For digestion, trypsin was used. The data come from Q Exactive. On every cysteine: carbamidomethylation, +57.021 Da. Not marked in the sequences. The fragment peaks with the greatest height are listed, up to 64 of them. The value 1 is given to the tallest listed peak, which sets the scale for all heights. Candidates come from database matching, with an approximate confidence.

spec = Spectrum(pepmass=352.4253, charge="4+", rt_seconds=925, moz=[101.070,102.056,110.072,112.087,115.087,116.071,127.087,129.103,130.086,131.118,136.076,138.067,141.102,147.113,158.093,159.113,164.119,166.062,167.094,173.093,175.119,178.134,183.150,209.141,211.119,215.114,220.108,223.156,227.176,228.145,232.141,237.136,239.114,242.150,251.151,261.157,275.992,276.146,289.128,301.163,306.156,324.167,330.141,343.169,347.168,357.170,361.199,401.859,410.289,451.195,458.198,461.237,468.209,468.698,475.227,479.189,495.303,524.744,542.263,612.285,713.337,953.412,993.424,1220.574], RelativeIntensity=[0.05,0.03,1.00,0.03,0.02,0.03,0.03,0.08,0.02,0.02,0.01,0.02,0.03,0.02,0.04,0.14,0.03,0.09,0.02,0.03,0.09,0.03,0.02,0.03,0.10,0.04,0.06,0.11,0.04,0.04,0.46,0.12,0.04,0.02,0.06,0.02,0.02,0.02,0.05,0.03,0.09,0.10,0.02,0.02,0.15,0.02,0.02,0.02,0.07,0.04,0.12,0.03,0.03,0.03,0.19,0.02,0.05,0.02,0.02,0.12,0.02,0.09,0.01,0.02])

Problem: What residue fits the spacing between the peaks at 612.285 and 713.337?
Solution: The interval measures 101.052 and matches threonine (T), residue mass 101.048.

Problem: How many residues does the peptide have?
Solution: The peptide has 12 residues.

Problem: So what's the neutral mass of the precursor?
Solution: Neutral mass = 4 × (m/z − 1.00728) = 1405.672 Da.

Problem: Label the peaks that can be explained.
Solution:
  175.119 y1 +R
  232.141 y2 +G
  347.168 y3 +D
  475.227 y4 +Q
  612.285 y5 +H
  713.337 y6 +T
  357.170 y6²⁺
  542.263 y9²⁺ +IQE
  1220.574 y10 +H
  324.167 b3 +SVH
  158.093 y1-NH3
  215.114 y2-NH3
  330.141 y3-NH3
  458.198 y4-NH3
  953.412 y8-NH3
  306.156 b3-H2O
  159.113 a2
  209.141 int. VH-CO
  211.119 int. TH-CO
  223.156 int. HI-CO
  237.136 int. VH
  239.114 int. TH
  242.150 int. IQ
  251.151 int. HI
  101.070 imm. Q
  102.056 imm. E
  110.072 imm. H
  112.087 imm. R-NH3

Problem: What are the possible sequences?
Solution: SVHIQETHQDGR
Assignment confidence: firm, 99%